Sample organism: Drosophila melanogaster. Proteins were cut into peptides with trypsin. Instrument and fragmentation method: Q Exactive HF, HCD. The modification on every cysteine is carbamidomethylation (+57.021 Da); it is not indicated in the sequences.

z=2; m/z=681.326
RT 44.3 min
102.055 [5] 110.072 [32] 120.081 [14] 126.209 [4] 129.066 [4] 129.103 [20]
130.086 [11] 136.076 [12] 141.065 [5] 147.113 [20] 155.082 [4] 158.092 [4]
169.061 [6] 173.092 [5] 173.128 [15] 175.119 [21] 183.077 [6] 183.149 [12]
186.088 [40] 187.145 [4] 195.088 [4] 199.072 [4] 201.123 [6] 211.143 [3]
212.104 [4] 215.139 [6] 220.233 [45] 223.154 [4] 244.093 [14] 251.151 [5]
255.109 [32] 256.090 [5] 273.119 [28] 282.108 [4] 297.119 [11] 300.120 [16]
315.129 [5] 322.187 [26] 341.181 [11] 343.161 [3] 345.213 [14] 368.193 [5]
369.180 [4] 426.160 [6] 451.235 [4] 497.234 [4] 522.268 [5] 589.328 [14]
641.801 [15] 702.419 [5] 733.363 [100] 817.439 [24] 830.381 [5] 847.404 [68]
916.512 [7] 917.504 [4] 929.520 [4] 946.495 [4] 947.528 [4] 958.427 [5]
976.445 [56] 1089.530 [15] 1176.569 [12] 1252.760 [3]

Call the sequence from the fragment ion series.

The precursor m/z of 681.326 at charge 2+ translates to a neutral mass of 1360.637 Da.

Series: y; read from: C-terminus; start: water plus a proton (19.018):
y1 175.119: +156.101 = R
y2 322.187: +147.068 = F
y3 451.235: +129.048 = E
y4 522.268: +71.033 = A
y6 733.363: +211.095 = a mass that would fit N + P
y7 847.404: +114.041 = N
y8 976.445: +129.041 = E
y9 1089.530: +113.085 = L/I
y10 1176.569: +87.039 = S
From the last y ion to the whole peptide (MH+): 185.08 = a mass that would fit A + N, or G + Q

For the b series, read from the N-terminus and start from a proton (1.007):
b2 186.088: +185.081 = a mass that would fit A + N, or G + Q
b3 273.119: +87.031 = S

Reading, N- to C-terminus: <gap 185.081>SLEN<gap 211.095>AEFR (unresolved stretches are given as masses). Read L as L or I.

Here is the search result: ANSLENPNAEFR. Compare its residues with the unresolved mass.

185.081 = AN (calculated 185.080)
211.095 = PN (calculated 211.096)
The peptide's calculated mass is 1360.637 Da.

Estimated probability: 99%
Labelled peaks:
  733.36 y6
  847.40 y7
  976.45 y8
  186.09 b2
  255.11 b3-H2O
  273.12 b3
  322.19 y2
  175.12 y1
  173.13 int SL-CO
  1089.53 y9
  244.09 int EN
  120.08 immonium F
  1176.57 y10
  297.12 int NAE-H2O
  169.06 b2-NH3
  201.12 int SL
  368.19 b4-H2O
  102.06 immonium E
  958.43 y8-H2O
  315.13 int NAE
  830.38 y7-NH3
  256.09 b3-NH3
  522.27 y4
  212.10 int NP
  497.23 b5-H2O
  158.09 a2
  369.18 b4-NH3
  451.24 y3